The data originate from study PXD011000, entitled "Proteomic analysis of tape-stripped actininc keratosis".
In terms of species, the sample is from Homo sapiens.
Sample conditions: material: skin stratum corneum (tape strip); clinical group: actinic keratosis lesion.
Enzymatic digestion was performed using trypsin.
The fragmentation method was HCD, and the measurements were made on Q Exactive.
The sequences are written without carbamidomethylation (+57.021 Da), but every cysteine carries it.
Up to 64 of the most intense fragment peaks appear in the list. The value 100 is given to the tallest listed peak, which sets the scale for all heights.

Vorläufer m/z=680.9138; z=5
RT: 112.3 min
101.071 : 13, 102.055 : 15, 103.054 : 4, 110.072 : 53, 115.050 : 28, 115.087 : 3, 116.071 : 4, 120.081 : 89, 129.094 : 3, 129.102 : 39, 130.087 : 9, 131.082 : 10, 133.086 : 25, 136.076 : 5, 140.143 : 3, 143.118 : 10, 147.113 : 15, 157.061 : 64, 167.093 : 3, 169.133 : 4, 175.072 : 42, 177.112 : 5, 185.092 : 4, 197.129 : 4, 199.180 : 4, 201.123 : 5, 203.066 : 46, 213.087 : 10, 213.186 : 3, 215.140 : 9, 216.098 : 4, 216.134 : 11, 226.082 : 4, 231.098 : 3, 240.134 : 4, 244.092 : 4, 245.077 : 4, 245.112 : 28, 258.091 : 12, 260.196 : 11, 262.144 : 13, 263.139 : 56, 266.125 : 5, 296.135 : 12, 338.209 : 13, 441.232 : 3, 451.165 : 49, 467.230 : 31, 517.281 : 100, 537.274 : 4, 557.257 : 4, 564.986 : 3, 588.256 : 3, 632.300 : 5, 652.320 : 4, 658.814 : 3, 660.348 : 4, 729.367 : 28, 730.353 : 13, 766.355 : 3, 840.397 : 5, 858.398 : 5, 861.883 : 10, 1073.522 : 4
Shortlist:
- SDSAHQIDEVLHFNEFSQNESKEPDPCLK, high, 90%
Mods: only the fixed ones | Formula: C145H218N40O53S | Bonds covered: 11 of 28 | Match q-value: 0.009 | Species: Homo sapiens | Order not shown by the fragments: S1-D2, S3-E15, S17-Q18, N19-E20, S21-K22, P26-C27
Ions assigned:
101.071 : 13 = imm Q, 102.055 : 15 = imm E, 103.054 : 4 = unassigned, 110.072 : 53 = imm H, 115.050 : 28 = unassigned, 115.087 : 3 = unassigned, 116.071 : 4 = unassigned, 120.081 : 89 = imm F, 129.094 : 3 = unassigned, 129.102 : 39 = y1-H2O, 130.087 : 9 = y1-NH3, 131.082 : 10 = unassigned, 133.086 : 25 = unassigned, 136.076 : 5 = unassigned, 140.143 : 3 = unassigned, 143.118 : 10 = unassigned, 147.113 : 15 = y1, 157.061 : 64 = unassigned, 167.093 : 3 = unassigned, 169.133 : 4 = unassigned, 175.072 : 42 = a2, 177.112 : 5 = unassigned, 185.092 : 4 = int PD-CO, 197.129 : 4 = unassigned, 199.180 : 4 = unassigned, 201.123 : 5 = unassigned, 203.066 : 46 = b2, 213.087 : 10 = int PD, 213.186 : 3 = unassigned, 215.140 : 9 = unassigned, 216.098 : 4 = int SQ, 216.134 : 11 = int SK, 226.082 : 4 = int NE-H2O, 231.098 : 3 = unassigned, 240.134 : 4 = unassigned, 244.092 : 4 = int NE, 245.077 : 4 = int DE, 245.112 : 28 = unassigned, 258.091 : 12 = int PC, 260.196 : 11 = y2, 262.144 : 13 = unassigned, 263.139 : 56 = unassigned, 266.125 : 5 = int HQ, 296.135 : 12 = int SAH, 338.209 : 13 = unassigned, 441.232 : 3 = unassigned, 451.165 : 49 = unassigned, 467.230 : 31 = unassigned, 517.281 : 100 = y4, 537.274 : 4 = y9^2+, 557.257 : 4 = unassigned, 564.986 : 3 = unassigned, 588.256 : 3 = unassigned, 632.300 : 5 = y5, 652.320 : 4 = unassigned, 658.814 : 3 = y11^2+, 660.348 : 4 = unassigned, 729.367 : 28 = y6, 730.353 : 13 = unassigned, 766.355 : 3 = y13^2+, 840.397 : 5 = y7-H2O, 858.398 : 5 = y7, 861.883 : 10 = b15^2+, 1073.522 : 4 = y9